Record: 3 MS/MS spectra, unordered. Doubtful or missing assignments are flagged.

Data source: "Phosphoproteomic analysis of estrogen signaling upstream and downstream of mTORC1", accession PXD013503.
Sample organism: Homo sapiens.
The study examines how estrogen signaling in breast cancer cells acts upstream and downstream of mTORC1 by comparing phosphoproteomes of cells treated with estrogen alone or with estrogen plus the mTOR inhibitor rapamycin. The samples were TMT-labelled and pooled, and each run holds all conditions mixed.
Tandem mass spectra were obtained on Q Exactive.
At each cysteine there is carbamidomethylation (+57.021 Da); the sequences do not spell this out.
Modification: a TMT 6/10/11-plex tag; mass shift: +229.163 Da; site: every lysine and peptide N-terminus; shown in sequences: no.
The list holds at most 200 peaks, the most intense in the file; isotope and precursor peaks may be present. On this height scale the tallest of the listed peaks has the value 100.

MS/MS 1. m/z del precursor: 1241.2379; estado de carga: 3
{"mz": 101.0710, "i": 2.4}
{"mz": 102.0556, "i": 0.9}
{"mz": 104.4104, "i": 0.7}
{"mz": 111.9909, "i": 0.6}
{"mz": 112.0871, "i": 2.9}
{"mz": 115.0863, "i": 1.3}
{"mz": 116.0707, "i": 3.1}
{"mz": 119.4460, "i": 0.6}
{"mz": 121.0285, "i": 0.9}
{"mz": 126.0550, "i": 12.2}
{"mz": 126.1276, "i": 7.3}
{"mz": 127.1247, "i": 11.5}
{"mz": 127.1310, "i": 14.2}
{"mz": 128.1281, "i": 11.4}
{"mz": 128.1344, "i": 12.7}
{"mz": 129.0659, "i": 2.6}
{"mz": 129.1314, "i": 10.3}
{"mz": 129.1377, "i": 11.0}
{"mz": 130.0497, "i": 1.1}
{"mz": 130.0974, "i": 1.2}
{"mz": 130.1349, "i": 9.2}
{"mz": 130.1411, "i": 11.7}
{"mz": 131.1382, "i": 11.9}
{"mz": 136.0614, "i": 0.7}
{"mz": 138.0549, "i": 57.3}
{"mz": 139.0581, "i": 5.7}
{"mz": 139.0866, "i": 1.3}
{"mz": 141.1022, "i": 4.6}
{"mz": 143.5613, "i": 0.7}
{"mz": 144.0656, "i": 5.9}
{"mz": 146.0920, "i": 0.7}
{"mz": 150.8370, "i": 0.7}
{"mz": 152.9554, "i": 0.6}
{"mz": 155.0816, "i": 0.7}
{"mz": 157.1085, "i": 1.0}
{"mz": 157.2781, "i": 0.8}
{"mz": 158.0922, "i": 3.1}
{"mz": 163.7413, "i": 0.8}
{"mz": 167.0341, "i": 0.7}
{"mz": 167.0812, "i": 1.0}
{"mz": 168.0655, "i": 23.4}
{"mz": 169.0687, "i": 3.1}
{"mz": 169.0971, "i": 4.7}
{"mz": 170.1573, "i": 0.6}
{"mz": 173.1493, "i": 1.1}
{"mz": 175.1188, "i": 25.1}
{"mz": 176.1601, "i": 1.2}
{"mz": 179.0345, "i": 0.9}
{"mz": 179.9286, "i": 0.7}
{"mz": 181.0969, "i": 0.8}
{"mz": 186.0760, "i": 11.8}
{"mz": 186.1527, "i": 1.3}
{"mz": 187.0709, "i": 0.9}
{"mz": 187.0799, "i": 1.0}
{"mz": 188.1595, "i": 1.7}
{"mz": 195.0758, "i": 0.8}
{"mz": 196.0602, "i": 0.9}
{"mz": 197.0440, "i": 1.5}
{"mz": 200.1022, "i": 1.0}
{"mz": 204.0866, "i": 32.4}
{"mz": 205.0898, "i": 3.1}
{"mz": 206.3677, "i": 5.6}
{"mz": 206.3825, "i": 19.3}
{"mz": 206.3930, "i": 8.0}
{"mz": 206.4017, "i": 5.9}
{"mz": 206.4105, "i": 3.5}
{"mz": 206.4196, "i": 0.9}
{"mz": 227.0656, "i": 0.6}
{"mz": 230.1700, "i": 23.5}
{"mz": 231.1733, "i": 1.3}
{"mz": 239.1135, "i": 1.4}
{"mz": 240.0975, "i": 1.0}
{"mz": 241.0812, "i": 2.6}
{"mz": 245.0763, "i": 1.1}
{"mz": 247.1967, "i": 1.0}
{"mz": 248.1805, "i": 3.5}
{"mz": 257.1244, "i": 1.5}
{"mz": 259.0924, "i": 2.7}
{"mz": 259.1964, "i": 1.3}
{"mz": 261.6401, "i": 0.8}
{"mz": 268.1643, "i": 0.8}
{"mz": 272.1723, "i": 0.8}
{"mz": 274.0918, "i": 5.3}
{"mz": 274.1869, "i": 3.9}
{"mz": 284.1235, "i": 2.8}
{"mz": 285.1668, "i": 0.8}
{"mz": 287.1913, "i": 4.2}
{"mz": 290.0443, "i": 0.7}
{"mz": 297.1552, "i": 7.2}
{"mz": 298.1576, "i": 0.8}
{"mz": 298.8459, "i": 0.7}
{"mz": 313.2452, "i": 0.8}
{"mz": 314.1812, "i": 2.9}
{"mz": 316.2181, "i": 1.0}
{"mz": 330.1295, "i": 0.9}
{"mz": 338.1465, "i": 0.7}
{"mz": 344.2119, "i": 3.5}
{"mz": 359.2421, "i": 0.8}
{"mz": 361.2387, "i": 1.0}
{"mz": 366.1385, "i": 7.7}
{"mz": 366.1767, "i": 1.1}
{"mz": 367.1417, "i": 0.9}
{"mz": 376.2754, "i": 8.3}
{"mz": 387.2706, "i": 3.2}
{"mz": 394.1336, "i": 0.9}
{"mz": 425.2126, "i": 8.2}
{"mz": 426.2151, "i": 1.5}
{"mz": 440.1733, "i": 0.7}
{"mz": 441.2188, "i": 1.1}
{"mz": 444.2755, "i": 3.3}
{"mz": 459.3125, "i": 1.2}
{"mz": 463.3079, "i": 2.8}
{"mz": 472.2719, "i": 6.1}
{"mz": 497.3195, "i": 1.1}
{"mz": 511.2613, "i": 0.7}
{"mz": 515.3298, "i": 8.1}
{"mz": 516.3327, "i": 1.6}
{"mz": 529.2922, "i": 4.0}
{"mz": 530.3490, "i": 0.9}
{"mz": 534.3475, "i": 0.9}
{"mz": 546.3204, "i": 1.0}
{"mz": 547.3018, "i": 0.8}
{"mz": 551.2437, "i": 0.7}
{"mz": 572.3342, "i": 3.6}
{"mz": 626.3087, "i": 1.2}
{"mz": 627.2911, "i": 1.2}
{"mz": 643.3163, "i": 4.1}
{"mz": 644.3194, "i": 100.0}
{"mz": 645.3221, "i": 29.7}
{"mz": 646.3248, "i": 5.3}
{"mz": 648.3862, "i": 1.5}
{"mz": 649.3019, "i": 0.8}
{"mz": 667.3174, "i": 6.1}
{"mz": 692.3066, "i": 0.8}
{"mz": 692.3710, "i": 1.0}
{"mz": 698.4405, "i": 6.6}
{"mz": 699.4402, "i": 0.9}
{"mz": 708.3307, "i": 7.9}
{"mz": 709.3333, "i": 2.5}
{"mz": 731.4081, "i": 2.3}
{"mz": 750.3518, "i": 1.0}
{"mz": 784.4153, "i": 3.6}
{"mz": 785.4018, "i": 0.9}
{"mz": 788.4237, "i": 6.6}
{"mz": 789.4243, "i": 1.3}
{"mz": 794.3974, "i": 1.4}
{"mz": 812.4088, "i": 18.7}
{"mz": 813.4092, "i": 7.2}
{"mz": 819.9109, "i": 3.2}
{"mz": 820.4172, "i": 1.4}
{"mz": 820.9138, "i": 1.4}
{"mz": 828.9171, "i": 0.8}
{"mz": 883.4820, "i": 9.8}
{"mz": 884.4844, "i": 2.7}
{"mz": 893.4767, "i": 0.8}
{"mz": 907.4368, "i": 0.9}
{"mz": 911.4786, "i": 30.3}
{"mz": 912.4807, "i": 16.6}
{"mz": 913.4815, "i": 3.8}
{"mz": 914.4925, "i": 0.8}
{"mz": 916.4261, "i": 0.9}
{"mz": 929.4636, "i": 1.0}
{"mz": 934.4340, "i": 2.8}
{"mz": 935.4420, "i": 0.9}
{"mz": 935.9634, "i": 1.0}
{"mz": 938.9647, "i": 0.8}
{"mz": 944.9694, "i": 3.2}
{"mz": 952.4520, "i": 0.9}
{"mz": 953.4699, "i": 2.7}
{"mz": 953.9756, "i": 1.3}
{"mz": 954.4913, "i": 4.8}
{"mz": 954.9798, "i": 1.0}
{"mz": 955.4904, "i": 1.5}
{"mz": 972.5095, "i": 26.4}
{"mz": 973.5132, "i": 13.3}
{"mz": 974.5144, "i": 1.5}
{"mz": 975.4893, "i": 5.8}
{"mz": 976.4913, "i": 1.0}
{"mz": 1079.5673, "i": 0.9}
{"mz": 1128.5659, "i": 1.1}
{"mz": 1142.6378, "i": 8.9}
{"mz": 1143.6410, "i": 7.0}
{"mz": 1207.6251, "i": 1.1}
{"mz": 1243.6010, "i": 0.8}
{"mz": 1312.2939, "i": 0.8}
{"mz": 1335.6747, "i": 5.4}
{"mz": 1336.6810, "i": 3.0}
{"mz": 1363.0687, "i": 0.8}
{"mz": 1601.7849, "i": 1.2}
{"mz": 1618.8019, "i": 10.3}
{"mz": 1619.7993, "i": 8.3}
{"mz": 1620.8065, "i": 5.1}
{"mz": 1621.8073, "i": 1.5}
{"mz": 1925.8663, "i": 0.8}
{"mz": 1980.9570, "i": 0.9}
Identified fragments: nothing assigned
Peptide call: no peptide assigned

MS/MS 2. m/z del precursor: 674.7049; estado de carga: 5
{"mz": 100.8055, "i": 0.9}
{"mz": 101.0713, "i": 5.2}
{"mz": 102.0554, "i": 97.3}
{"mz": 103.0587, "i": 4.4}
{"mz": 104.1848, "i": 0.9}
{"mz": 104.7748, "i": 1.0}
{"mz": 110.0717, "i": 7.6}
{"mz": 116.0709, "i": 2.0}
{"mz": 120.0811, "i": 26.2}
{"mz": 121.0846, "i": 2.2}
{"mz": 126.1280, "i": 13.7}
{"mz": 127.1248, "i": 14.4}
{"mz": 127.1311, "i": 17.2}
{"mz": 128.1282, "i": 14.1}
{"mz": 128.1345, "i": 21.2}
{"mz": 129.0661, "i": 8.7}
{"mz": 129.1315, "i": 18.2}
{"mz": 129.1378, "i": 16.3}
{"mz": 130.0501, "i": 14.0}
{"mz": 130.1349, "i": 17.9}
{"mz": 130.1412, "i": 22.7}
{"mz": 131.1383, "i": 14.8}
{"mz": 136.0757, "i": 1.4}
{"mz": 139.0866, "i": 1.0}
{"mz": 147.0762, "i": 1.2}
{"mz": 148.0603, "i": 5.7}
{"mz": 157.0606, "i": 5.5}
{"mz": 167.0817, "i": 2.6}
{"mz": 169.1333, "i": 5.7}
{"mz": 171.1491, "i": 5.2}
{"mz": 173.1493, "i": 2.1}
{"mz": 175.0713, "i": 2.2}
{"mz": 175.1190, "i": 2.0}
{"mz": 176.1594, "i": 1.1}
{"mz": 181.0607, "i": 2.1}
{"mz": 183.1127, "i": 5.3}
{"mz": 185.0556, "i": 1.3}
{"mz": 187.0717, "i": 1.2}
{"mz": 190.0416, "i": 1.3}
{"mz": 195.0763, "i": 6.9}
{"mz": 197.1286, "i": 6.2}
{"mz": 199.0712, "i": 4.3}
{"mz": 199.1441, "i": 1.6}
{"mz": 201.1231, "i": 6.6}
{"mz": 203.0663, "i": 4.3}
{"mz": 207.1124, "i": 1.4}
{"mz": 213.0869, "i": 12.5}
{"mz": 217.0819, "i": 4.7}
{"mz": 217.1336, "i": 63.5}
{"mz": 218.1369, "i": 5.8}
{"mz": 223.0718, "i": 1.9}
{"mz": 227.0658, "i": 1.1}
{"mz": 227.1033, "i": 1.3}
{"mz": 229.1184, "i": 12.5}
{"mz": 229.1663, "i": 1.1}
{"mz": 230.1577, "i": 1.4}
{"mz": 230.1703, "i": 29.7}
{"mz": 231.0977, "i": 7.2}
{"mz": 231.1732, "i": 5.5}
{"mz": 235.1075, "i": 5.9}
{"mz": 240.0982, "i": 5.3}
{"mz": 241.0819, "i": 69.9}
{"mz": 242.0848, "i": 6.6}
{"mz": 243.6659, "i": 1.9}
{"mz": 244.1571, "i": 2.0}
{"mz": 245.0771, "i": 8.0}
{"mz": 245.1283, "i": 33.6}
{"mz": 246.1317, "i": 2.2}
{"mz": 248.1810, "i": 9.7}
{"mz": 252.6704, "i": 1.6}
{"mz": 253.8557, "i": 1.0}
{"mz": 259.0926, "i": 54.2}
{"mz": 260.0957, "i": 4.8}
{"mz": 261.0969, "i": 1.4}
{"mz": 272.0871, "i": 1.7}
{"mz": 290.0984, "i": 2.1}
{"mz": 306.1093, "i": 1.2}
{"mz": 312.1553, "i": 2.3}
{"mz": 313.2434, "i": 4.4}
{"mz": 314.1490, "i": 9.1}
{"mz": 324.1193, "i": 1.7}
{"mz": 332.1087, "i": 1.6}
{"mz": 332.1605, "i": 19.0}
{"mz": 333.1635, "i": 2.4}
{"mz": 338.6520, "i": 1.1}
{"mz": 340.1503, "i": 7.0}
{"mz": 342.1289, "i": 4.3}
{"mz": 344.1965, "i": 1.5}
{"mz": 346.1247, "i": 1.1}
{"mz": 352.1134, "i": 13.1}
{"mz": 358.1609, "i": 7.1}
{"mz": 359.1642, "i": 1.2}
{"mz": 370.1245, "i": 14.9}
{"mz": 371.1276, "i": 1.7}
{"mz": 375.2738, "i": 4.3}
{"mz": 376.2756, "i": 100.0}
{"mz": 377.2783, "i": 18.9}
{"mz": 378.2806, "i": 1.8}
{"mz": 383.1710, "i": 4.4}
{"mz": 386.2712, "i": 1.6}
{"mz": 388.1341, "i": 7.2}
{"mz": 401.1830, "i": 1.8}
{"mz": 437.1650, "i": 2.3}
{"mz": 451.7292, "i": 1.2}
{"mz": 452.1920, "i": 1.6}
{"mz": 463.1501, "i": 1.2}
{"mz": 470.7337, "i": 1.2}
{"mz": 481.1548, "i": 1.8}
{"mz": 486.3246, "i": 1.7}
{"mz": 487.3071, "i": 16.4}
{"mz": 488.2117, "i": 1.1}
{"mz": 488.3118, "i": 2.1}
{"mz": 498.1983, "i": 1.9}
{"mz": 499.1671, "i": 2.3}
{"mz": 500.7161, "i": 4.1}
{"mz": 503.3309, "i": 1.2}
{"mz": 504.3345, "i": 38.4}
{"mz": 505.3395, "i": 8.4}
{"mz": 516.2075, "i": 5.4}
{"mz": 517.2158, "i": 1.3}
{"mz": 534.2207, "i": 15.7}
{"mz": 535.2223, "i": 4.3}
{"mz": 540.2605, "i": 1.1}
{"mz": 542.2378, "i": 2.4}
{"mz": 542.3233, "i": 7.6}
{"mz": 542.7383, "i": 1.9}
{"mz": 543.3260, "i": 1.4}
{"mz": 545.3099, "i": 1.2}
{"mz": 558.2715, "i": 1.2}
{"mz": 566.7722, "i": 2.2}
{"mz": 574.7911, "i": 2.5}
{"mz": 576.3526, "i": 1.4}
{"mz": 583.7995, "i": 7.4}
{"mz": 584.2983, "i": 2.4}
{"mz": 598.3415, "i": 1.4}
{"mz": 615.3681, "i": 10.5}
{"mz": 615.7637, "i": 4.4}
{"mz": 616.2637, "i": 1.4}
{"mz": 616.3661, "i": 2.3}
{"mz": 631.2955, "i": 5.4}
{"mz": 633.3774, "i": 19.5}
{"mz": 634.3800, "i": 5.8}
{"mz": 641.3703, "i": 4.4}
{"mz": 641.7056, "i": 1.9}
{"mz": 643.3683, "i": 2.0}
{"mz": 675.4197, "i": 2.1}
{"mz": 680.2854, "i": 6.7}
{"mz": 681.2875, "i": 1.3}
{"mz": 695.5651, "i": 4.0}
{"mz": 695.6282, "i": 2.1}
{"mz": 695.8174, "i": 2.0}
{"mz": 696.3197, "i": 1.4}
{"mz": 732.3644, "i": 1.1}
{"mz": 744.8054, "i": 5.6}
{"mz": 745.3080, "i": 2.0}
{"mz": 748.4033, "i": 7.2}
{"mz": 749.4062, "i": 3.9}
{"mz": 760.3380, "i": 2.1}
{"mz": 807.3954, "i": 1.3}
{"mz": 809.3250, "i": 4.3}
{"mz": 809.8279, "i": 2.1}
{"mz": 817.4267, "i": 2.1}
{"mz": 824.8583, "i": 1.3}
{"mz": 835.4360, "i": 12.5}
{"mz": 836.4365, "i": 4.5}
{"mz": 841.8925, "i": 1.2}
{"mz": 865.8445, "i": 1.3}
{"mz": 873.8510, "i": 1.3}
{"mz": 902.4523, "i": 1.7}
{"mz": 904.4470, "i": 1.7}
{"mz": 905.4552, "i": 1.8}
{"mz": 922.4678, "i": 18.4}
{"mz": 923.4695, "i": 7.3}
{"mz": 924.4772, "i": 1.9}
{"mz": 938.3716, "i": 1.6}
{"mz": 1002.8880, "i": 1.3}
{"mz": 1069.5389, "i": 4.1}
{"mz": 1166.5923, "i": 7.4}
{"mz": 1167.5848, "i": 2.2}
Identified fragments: nothing assigned
Peptide call: not identified

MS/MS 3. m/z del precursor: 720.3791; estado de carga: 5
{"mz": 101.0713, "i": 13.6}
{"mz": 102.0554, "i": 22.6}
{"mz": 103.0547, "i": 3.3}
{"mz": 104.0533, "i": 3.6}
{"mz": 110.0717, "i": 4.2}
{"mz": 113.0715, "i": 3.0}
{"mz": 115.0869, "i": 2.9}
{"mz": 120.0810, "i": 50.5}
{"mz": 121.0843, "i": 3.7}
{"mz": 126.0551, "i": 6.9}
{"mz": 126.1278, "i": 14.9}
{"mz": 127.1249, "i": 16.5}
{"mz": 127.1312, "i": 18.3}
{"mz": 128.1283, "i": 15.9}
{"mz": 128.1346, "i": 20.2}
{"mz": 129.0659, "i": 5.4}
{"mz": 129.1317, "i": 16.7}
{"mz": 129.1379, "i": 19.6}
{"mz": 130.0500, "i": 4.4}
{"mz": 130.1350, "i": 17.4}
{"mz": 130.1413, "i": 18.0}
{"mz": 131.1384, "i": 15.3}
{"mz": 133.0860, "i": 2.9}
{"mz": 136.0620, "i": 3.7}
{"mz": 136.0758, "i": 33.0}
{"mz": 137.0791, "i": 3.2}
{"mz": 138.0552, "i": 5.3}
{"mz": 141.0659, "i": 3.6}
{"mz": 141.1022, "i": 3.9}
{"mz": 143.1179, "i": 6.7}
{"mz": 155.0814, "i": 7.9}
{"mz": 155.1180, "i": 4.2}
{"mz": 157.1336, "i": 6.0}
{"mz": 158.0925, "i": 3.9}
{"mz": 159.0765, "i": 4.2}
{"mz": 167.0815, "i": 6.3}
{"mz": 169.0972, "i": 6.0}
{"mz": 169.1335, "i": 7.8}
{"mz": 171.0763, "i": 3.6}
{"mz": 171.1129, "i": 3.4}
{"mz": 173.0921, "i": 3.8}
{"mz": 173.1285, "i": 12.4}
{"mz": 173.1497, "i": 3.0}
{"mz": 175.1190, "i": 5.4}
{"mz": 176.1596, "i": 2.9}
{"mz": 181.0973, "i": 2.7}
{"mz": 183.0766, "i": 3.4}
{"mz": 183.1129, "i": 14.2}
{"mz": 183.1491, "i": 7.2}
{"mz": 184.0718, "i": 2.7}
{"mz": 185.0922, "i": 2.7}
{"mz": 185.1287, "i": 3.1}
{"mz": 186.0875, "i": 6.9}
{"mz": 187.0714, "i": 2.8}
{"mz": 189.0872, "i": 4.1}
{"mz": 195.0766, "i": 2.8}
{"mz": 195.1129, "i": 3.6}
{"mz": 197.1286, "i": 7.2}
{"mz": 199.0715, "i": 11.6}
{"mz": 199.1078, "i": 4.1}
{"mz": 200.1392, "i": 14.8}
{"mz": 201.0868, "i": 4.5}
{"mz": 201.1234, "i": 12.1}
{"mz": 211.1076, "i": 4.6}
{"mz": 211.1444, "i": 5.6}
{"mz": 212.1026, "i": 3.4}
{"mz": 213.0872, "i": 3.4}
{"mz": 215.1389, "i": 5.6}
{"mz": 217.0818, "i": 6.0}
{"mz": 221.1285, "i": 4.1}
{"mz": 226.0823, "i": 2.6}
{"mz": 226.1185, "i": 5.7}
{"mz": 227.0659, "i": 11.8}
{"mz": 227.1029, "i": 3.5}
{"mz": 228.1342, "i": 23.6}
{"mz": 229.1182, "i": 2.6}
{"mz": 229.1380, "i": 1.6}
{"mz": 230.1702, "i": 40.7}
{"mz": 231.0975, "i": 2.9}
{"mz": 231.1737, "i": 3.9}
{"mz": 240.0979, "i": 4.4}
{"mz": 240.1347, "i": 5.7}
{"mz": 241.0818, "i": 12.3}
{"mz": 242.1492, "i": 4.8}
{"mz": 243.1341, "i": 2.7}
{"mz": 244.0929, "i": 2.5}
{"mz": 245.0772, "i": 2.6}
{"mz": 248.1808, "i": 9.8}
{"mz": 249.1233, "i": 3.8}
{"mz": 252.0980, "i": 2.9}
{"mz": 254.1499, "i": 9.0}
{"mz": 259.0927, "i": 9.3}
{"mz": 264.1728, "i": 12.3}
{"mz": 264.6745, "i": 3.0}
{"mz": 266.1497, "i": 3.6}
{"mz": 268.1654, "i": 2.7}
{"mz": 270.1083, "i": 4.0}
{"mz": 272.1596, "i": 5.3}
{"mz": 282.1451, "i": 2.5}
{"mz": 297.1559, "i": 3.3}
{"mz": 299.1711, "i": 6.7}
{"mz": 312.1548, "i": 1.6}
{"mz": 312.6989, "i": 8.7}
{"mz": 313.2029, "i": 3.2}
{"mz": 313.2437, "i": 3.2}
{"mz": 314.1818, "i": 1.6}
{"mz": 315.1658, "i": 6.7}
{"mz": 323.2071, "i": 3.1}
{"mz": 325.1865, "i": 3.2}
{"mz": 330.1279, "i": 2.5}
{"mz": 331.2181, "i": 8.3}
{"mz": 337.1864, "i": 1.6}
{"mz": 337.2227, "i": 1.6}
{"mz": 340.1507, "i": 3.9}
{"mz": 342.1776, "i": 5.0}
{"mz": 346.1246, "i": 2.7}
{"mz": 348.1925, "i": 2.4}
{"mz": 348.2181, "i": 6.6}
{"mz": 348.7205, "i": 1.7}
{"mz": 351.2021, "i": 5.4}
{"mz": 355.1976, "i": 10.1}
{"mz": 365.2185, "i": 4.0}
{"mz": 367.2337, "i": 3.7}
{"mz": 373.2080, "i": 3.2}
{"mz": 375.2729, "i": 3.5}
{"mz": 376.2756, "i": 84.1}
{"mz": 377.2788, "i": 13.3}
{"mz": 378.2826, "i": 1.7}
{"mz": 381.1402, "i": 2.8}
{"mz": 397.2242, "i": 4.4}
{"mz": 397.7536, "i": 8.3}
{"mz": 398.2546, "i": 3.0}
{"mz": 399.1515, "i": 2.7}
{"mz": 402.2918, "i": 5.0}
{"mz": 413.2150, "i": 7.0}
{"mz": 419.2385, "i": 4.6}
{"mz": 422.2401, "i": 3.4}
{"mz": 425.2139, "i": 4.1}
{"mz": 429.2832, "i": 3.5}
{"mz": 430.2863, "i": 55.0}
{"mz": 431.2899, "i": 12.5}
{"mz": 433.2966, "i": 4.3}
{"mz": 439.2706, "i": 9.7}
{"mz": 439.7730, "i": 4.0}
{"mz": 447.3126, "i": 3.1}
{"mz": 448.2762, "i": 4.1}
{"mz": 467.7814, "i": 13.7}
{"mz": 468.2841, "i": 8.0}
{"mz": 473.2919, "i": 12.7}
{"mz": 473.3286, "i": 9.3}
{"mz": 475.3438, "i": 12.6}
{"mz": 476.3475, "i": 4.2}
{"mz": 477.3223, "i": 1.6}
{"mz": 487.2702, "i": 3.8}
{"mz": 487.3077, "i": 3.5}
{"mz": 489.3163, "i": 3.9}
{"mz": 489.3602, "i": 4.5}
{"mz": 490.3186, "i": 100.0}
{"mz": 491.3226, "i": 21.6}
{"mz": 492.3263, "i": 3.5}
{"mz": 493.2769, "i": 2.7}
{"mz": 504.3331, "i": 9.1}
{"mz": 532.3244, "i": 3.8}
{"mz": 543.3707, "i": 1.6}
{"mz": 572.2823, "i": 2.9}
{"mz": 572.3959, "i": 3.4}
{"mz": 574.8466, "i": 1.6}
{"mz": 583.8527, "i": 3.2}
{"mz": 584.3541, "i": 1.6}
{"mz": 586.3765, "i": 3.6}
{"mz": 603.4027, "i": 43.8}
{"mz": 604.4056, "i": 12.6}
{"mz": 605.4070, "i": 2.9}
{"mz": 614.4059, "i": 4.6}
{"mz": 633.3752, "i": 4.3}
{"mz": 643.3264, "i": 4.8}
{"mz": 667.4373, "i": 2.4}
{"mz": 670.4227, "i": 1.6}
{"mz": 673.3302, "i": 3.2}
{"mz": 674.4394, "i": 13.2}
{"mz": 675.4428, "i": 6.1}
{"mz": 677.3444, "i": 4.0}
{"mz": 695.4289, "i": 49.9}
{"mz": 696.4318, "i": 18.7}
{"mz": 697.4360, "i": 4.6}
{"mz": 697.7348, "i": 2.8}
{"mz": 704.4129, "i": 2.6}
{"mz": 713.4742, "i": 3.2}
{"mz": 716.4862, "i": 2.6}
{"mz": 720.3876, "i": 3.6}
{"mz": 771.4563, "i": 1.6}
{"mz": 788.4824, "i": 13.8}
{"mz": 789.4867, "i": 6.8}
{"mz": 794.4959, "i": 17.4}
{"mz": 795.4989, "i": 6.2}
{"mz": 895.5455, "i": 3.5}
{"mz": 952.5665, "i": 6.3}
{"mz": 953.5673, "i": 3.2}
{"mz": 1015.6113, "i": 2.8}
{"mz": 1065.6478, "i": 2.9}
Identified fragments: nothing assigned
Peptide call: no confident match